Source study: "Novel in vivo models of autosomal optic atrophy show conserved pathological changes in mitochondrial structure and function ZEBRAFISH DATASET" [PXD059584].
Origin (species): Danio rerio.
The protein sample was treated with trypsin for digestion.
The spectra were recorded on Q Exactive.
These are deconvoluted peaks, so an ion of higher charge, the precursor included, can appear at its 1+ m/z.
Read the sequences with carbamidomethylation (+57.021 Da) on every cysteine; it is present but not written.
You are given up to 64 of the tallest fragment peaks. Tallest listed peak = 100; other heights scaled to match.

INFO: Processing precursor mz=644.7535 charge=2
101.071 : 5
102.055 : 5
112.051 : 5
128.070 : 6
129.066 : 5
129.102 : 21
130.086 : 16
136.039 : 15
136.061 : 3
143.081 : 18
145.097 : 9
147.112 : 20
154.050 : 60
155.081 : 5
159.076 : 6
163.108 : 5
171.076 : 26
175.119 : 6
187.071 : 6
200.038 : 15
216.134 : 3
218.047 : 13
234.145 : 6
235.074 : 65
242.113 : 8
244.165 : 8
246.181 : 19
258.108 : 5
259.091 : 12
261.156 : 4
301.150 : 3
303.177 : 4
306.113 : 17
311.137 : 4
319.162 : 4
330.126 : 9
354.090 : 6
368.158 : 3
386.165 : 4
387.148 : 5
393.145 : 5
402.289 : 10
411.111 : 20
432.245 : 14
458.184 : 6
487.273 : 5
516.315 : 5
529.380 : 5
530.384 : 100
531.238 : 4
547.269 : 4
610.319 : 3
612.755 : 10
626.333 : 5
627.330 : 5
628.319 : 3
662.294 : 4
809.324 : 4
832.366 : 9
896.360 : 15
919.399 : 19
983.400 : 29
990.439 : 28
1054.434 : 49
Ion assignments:
m/z 147.112: y1 +K
m/z 246.181: y2 +V
m/z 432.245: y4 +GE
m/z 547.269: y5 +D
m/z 662.294: y6 +D
m/z 809.324: y7 +M(+15.99)
m/z 896.360: y8 +S
m/z 983.400: y9 +S
m/z 1054.434: y10 +A
m/z 235.074: b2 +SM(+15.99)
m/z 306.113: b3 +A
m/z 393.145: b4 +S
m/z 129.102: y1-H2O
m/z 130.086: y1-NH3
m/z 832.366: y8-CH4SO
m/z 919.399: y9-CH4SO
m/z 990.439: y10-CH4SO
m/z 171.076: b2-CH4SO
m/z 242.113: b3-CH4SO
m/z 612.755: precursor-CH4SO^2
m/z 102.055: E immonium
Proposed peptides: {"SM(+15.99)ASSM(+15.99)DDGEVK": 0.99}
Molecular formula: C48H81N13O24S2; Monoisotopic mass: 1287.4959 Da; Share of listed intensity explained: 47%; Bonds covered: 9 of 11; Observed mass: 1287.492 Da